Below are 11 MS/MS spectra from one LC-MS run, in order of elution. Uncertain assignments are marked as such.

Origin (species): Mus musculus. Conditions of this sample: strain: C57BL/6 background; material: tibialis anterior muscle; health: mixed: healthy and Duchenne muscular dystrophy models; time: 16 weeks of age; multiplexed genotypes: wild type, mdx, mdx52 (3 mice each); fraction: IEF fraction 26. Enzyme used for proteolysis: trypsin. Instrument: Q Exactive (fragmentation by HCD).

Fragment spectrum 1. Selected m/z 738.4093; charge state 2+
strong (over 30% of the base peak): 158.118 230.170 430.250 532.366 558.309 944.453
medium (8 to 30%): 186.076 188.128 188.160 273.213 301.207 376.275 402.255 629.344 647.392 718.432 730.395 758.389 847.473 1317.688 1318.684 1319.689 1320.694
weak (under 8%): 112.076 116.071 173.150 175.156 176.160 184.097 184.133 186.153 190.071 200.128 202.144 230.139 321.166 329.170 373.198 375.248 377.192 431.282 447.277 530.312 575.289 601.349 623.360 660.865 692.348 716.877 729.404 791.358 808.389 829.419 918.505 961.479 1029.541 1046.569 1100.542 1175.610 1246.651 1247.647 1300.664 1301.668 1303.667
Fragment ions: cleaved tag (230.170); b2 (430.250); b3 (558.309); b1 (301.207); y1 (376.275); a1 (273.213); b5 (758.389); y4 (718.432); b4 (629.344); a2 (402.255); y3 (647.392); y5 (847.473); a5 (730.395); y6 (918.505); b6 (829.419); a3 (530.312); y7-NH3 (1029.541); a4 (601.349); precursor-H2O²⁺ (729.404); b8 (1100.542); y7 (1046.569); y8 (1175.610)
Suggested sequence: [TMT6plex]-AEQAEAE[Methyl]QK[TMT6plex]
Match probability: 90%
Other possibilities: none found
Modifications: a TMT 6/10/11-plex tag on the N-terminus, methylation on E7 and a TMT 6/10/11-plex tag on K9
Calculated monoisotopic mass: 1474.8033 Da
Neutral mass: 1474.804 Da
Residues whose order the peaks leave open: E7-Q8

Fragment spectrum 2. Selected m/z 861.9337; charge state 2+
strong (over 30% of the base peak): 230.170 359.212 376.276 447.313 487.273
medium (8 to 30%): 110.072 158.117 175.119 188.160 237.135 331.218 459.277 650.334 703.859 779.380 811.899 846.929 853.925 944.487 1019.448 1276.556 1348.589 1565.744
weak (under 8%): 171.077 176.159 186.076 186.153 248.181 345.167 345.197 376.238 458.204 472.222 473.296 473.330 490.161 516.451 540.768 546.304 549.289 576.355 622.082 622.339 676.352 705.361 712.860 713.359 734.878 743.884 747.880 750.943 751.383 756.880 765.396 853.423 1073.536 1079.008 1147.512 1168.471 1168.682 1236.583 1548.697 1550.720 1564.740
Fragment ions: cleaved tag (230.170); y1 (376.276); b1 (359.212); y2 (447.313); b2 (487.273); a1 (331.218); b3 (650.334); b4 (779.380); y6 (944.487); a2 (459.277); b8 (1276.556); b6 (1019.448); b7 (1147.512); y3 (576.355); a3 (622.339); y8 (1236.583); precursor-NH3²⁺ (853.423); y7 (1073.536); a4 (751.383)
Suggested sequence: [TMT6plex]-EQYEEE[Dehydrated]QEAK[TMT6plex]
Match probability: 45%
Other possibilities: [TMT6plex]-EQYEE[Dehydrated]EQEAK[TMT6plex] (45%)
Neutral mass: 1721.853 Da

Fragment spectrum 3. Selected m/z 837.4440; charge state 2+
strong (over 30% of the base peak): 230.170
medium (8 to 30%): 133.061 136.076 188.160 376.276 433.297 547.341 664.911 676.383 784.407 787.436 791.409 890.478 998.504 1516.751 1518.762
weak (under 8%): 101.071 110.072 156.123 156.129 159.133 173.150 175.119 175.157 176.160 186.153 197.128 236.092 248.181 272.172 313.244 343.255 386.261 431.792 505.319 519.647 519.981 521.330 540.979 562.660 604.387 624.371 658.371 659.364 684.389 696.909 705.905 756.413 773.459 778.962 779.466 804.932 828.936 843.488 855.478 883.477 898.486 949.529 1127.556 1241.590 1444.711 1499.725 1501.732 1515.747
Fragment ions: cleaved tag (230.170); y4 (676.383); b5 (998.504); y1 (376.276); b3 (784.407); immonium Y (136.076); y2 (433.297); y5 (791.409); y3 (547.341); y6 (890.478); a3 (756.413); y4-H2O (658.371); precursor-NH3²⁺ (828.936); b4 (883.477); a4 (855.478); b7 (1241.590); b6 (1127.556)
Suggested sequence: [TMT6plex]-YYK[Succinyl]VDENGK[TMT6plex]
Match probability: 90%
Other possibilities: none found
Modifications: a TMT 6/10/11-plex tag on the N-terminus, succinylation on K3 and a TMT 6/10/11-plex tag on K9
Calculated monoisotopic mass: 1672.8714 Da
Neutral mass: 1672.873 Da
Residues whose order the peaks leave open: Y1-K3

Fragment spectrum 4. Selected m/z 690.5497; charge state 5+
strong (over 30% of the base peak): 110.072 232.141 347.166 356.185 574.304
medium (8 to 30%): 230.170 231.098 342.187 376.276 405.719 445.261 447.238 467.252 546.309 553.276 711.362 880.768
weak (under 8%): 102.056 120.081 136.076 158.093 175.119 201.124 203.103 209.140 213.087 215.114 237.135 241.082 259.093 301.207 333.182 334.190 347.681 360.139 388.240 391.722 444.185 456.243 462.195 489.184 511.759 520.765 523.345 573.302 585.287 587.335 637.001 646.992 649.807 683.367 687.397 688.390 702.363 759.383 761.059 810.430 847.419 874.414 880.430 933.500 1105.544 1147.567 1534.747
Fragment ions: b4 (574.304); b5²⁺ (356.185); immonium H (110.072); y2 (232.141); y3 (347.166); cleaved tag (230.170); b5 (711.362); a4 (546.309); y8²⁺ (553.276); y6²⁺ (467.252); b7-H2O²⁺ (447.238); b3 (445.261); int(TE) (231.098); b6²⁺ (405.719); y19³⁺ isotope (880.768); y1 (175.119); b7²⁺ (456.243); b10²⁺ (649.807); a5 (683.367); b9²⁺ (585.287); y1-NH3 (158.093); int(EE) (259.093); b8²⁺ (520.765); int(TE-CO) (203.103); b8-H2O²⁺ (511.759); int(EE-H2O) (241.082); b2 (388.240); int(DK[TMT6plex]NN[Deamidated]) (702.363); immonium E (102.056); y6 (933.500); b1 (301.207); y2-NH3 (215.114); y19³⁺ (880.430); int(TEEE) (489.184); int(DK[TMT6plex]N) (587.335); y4 (462.195); int(TEE) (360.139); y8 (1105.544); y13³⁺ (637.001); int(HV-CO) (209.140); int(TE-H2O) (213.087); int(HV) (237.135); y4-H2O (444.185); int(VT) (201.124); b6 (810.430)
Suggested sequence: [TMT6plex]-ASGEHVTEEEIESLMK[TMT6plex]DGDK[TMT6plex]NN[Deamidated]DGR
Match probability: 95%
Other possibilities: none found
Modifications: a TMT 6/10/11-plex tag on the N-terminus, a TMT 6/10/11-plex tag on K16, a TMT 6/10/11-plex tag on K20 and deamidation on N22
Calculated monoisotopic mass: 3447.7032 Da
Neutral mass: 3447.712 Da
Residues whose order the peaks leave open: I11-E12, S13-D17, G18-D19, K20-N21

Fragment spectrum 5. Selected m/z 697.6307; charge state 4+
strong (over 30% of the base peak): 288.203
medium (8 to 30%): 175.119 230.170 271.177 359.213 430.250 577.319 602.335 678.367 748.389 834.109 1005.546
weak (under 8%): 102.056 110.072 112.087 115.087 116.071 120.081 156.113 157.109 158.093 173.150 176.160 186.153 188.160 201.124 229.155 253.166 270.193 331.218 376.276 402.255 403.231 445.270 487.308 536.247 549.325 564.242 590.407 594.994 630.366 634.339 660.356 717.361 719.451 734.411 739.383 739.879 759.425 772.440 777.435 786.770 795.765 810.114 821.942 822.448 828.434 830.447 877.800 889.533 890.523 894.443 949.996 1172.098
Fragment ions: none made
Suggested sequence: none found
Neutral mass: 2786.494 Da

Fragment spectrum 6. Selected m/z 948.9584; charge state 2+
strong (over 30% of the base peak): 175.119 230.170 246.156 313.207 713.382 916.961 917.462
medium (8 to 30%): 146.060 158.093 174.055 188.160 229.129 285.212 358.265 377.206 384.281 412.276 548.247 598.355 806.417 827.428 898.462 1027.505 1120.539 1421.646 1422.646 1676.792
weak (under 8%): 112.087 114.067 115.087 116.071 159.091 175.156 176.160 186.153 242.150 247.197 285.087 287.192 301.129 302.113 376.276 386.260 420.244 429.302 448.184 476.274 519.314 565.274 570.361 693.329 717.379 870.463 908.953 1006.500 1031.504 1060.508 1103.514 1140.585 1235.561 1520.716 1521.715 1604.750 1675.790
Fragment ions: cleaved tag (230.170); precursor-CH4SO²⁺ isotope (917.462); y2 (246.156); precursor-CH4SO²⁺ (916.961); b4-CH4SO (713.382); y1 (175.119); b2-CH4SO (412.276); b7-CH4SO (1027.505); b1 (377.206); y9 (1120.539); y4-NH3 (548.247); y6 (806.417); y1-NH3 (158.093); b3-CH4SO (598.355); y2-NH3 (229.129); b5-CH4SO (827.428); b6-CH4SO (898.462); y11 isotope (1422.646); y11 (1421.646); y9-NH3 (1103.514); y12 isotope (1521.715); y12 (1520.716); b2 (476.274); immonium R-NH3 (112.087); y4 (565.274); b8-CH4SO (1140.585); y10 (1235.561); y8 (1006.500); immonium W (159.091); y5 (693.329); int(QW[Trp->Kynurenin]E) (448.184)
Suggested sequence: [TMT6plex]-M[Oxidation]VWDNAEIQW[Trp->Kynurenin]EAR
Match probability: 90%
Other possibilities: none found
Modifications: a TMT 6/10/11-plex tag on the N-terminus, oxidation on M1 and oxidation to kynurenine on W10
Calculated monoisotopic mass: 1895.9039 Da
Neutral mass: 1895.902 Da
Residues whose order the peaks leave open: A6-E7, W10-E11

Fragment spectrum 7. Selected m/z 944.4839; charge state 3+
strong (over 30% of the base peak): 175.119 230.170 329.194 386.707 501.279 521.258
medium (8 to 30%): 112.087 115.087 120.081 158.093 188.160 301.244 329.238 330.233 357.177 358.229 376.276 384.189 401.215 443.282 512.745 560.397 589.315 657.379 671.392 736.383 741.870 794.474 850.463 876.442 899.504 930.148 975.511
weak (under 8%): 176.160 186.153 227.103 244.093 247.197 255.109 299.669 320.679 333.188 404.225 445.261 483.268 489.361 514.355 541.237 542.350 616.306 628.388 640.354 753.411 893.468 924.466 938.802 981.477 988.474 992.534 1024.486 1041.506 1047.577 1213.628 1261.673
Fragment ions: y10²⁺ (521.258); cleaved tag (230.170); y6²⁺ (329.194); y7²⁺ (386.707); y5 (501.279); y1 (175.119); b1 (358.229); b5 (736.383); b4 (589.315); y1-NH3 (158.093); immonium F (120.081); immonium R-NH3 (112.087); y6 (657.379); y10-NH3²⁺ (512.745); a1 (330.233); y14²⁺ (741.870); b2 (445.261); y6-NH3 (640.354); y6-NH3²⁺ (320.679); y10 (1041.506); y3 (333.188); y4 (404.225); y10-NH3 (1024.486); y5-H2O (483.268)
Suggested sequence: [TMT6plex]-QSGSFRVLQ[Deamidated]DLVNDGPDDRPAGTR as its M+1 isotope
Match probability: 50%
Other possibilities: [TMT6plex]-QSGSFRVLQDLVNDGPDDRPAGTR as its M+2 isotope (25%); [TMT6plex]-QSGSFRVLQDLVN[Deamidated]DGPDDRPAGTR as its M+1 isotope (10%)
Neutral mass: 2830.430 Da (M+1 peak)

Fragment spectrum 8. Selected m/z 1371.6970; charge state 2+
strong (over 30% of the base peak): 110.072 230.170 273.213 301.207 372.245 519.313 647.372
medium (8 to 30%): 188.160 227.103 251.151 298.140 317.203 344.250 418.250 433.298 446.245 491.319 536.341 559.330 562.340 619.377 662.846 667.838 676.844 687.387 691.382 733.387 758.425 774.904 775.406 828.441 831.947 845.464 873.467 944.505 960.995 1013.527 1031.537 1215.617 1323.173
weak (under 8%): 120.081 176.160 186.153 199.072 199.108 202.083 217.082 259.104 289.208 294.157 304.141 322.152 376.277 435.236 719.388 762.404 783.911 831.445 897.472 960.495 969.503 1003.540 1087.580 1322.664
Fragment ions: b4 (647.372); cleaved tag (230.170); b2 (372.245); b1 (301.207); b3 (519.313); immonium H (110.072); a1 (273.213); b8 (1031.537); a4 (619.377); b6 (873.467); b7 (944.505); a2 (344.250); b13-H2O²⁺ isotope (775.406); a3 (491.319); b13-H2O²⁺ (774.904); b12²⁺ (733.387); int(PE) (227.103); int(HL) (251.151); b17-NH3²⁺ (960.995); int(PEA) (298.140); b14-NH3²⁺ (831.947); b10 (1215.617); b8-H2O (1013.527); int(PE-CO) (199.108); int(NSG) (259.104); b13²⁺ (783.911); int(NS) (202.083); int(PSHL) (435.236); b17-H2O²⁺ (960.495); immonium F (120.081); a8 (1003.540); b15²⁺ (897.472); b14-H2O²⁺ (831.445); b17²⁺ (969.503); int(ES-H2O) (199.072); int(PSH-H2O) (304.141); int(PSH) (322.152); int(ES) (217.082)
Suggested sequence: [TMT6plex]-AAFQPEASPSHLTLNSGLVESEDL as its M+1 isotope
Match probability: 99%
Other possibilities: none found
Modifications: a TMT 6/10/11-plex tag on the N-terminus
Calculated monoisotopic mass: 2740.3758 Da
Neutral mass: 2741.379 Da (M+1 peak)
Residues whose order the peaks leave open: P5-E6, P9-S10, H11-L12, L14-N15, S16-G17, L18-L24

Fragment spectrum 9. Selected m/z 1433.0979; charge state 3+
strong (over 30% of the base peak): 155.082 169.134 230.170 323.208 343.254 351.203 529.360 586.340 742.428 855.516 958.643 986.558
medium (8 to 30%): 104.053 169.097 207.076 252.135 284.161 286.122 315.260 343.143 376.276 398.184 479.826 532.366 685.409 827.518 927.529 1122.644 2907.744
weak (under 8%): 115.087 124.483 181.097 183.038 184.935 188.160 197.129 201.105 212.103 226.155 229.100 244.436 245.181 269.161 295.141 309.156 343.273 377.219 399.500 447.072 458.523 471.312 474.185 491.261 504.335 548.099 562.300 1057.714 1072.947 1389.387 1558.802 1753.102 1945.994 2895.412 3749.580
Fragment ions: cleaved tag (230.170); b3 (586.340); b6 (855.516); b7 (986.558); y4 (958.643); int(VP-CO) (169.134); b5 (742.428); int(VPGP) (351.203); y5²⁺ (529.360); b1 (343.254); int(PG) (155.082); y4²⁺ (479.826); int(PMGG) (343.143); b4 (685.409); y1 (376.276); a1 (315.260); int(PGP) (252.135); int(PMG) (286.122); a6 (827.518); int(AP) (169.097); int(PVS) (284.161); immonium M (104.053); b2 (471.312); int(MP-CO) (201.105); y2 (504.335); y5 (1057.714); b13 (1558.802); int(MP) (229.100); int(VP) (197.129); int(PMGGM) (474.185)
Suggested sequence: [TMT6plex]-IQDVGLMPMGGMVPGPVSAAAPASEAAEEEDVPK[TMT6plex]QK[TMT6plex] as its M+3 isotope
Match probability: 90%
Other possibilities: none found
Modifications: a TMT 6/10/11-plex tag on the N-terminus, a TMT 6/10/11-plex tag on K34 and a TMT 6/10/11-plex tag on K36
Calculated monoisotopic mass: 4293.2304 Da
Neutral mass: 4296.272 Da (M+3 peak)
Residues whose order the peaks leave open: P8-V13, P14-D31, P33-K34

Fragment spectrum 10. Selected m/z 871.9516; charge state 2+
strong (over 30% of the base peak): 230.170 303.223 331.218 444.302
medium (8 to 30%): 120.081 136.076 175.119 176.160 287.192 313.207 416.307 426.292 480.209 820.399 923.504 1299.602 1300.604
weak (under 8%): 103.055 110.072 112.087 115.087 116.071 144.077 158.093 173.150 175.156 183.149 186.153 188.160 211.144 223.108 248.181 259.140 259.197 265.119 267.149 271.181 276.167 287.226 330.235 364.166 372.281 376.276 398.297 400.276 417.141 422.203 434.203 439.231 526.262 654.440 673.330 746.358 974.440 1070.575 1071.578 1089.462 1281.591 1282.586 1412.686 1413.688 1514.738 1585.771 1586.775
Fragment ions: b1 (331.218); cleaved tag (230.170); b2 (444.302); a1 (303.223); y6 (820.399); immonium F (120.081); y11 isotope (1300.604); a2 (416.307); y11 (1299.602); y1 (175.119); b7 (923.504); immonium Y (136.076); b2-H2O (426.292); int(PIDGD[Dehydrated]) (480.209); int(IP-CO) (183.149); y2-NH3 (259.140); y1-NH3 (158.093); b8 isotope (1071.578); b8 (1070.575); y12 isotope (1413.688); immonium R-NH3 (112.087); y3 (439.231); y2 (276.167); y11-NH3 (1282.586); y4 (526.262); y3-NH3 (422.203); int(IP) (211.144); y9 (1089.462); y12 (1412.686); int(YT) (265.119); b4 (654.440); y8 (974.440); y5 (673.330); y11-H2O (1281.591); int(DGD[Dehydrated]F) (417.141)
Suggested sequence: [TMT6plex]-TIPIDGD[Dehydrated]FFSYTR
Match probability: 70%
Other possibilities: [TMT6plex]-TIPID[Dehydrated]GDFFSYTR (15%)
Neutral mass: 1741.889 Da

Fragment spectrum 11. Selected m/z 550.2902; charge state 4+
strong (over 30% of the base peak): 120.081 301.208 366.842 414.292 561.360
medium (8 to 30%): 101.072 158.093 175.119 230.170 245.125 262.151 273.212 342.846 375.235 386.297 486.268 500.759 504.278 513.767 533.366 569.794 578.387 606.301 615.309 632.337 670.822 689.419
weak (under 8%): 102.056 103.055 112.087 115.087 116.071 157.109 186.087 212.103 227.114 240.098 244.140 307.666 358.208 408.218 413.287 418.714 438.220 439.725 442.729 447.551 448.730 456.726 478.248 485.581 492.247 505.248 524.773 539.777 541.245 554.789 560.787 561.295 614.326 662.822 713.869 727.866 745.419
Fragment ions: b2 (414.292); immonium F (120.081); b1 (301.208); b3 (561.360); y1 (175.119); a2 (386.297); cleaved tag (230.170); y4 (504.278); immonium Q (101.072); y5 (632.337); y3 (375.235); a1 (273.212); y5-NH3 (615.309); y2 (262.151); y4-H2O (486.268); b4 (689.419); y1-NH3 (158.093); y9²⁺ (569.794); y2-NH3 (245.125); a3 (533.366); immonium R-NH3 (112.087); y5-H2O (614.326); y5-H2O²⁺ (307.666); y2-H2O (244.140); y6 (745.419); immonium E (102.056); y11²⁺ (662.822); int(AN) (186.087); y3-NH3 (358.208); y1-H2O (157.109); y9-H2O²⁺ (560.787)
Suggested sequence: [TMT6plex]-AIFQANADLELLQELSR with a calcium ion in place of two protons (+37.947 Da); the site is not settled
Match probability: 90%
Other possibilities: none found
Neutral mass: 2197.132 Da